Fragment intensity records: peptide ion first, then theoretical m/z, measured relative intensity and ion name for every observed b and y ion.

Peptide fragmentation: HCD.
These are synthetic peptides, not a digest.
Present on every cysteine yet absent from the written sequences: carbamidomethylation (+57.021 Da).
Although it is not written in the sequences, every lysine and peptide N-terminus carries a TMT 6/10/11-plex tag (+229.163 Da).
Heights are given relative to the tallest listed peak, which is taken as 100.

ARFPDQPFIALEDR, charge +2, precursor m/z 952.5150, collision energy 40
-----
  mz 175.119 intensity 100 y1
  mz 290.146 intensity 45 y2
  mz 301.207 intensity 18 b1
  mz 419.188 intensity 6 y3
  mz 457.308 intensity 29 b2
  mz 521.288 intensity 24 b7^2+
  mz 532.273 intensity 6 y4
  mz 594.822 intensity 47 b8^2+
  mz 603.310 intensity 13 y5
  mz 604.377 intensity 5 b3
  mz 651.364 intensity 26 b9^2+
  mz 686.882 intensity 18 b10^2+
  mz 701.430 intensity 5 b4
  mz 716.394 intensity 4 y6
  mz 816.457 intensity 95 b5
  mz 863.462 intensity 4 y7
  mz 865.459 intensity 3 b13^2+
  mz 944.515 intensity 30 b6
  mz 960.515 intensity 19 y8
  mz 1088.573 intensity 50 y9
  mz 1188.636 intensity 10 b8
  mz 1203.600 intensity 5 y10
  mz 1300.653 intensity 20 y11
  mz 1372.757 intensity 3 b10
  mz 1447.722 intensity 6 y12
  mz 1614.884 intensity 3 b12
  mz 1729.911 intensity 6 b13
-----

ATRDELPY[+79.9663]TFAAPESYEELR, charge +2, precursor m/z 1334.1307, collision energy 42
-----
  mz 175.119 intensity 100 y1
  mz 288.203 intensity 94 y2
  mz 301.207 intensity 39 b1
  mz 402.255 intensity 13 b2
  mz 417.246 intensity 40 y3
  mz 546.288 intensity 12 y4
  mz 558.356 intensity 39 b3
  mz 673.383 intensity 71 b4
  mz 709.352 intensity 16 y5
  mz 752.358 intensity 13 b10^2+
  mz 787.876 intensity 14 b11^2+
  mz 796.384 intensity 56 y6
  mz 802.426 intensity 88 b5
  mz 823.395 intensity 7 b12^2+
  mz 915.510 intensity 34 b6
  mz 1022.479 intensity 51 y8
  mz 1093.516 intensity 21 y9
  mz 1164.553 intensity 16 y10
  mz 1311.622 intensity 10 y11
-----

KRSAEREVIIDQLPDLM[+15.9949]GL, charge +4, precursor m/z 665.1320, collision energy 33
-----
  mz 132.102 intensity 7 y1
  mz 189.123 intensity 15 y2
  mz 336.159 intensity 10 y3
  mz 372.268 intensity 1 b2^2+
  mz 449.243 intensity 1 y4
  mz 472.289 intensity 2 b8^3+
  mz 547.679 intensity 2 b10^3+
  mz 586.021 intensity 34 b11^3+
  mz 628.707 intensity 40 b12^3+
  mz 658.396 intensity 1 b7^2+
  mz 661.323 intensity 3 y6
  mz 666.402 intensity 57 b13^3+
  mz 698.753 intensity 2 b14^3+
  mz 737.095 intensity 100 b15^3+
  mz 774.790 intensity 18 b16^3+
  mz 823.802 intensity 4 b17^3+
  mz 842.809 intensity 2 b18^3+
  mz 878.528 intensity 6 b11^2+
  mz 942.557 intensity 7 b12^2+
  mz 999.099 intensity 7 b13^2+
  mz 1105.139 intensity 5 b15^2+
-----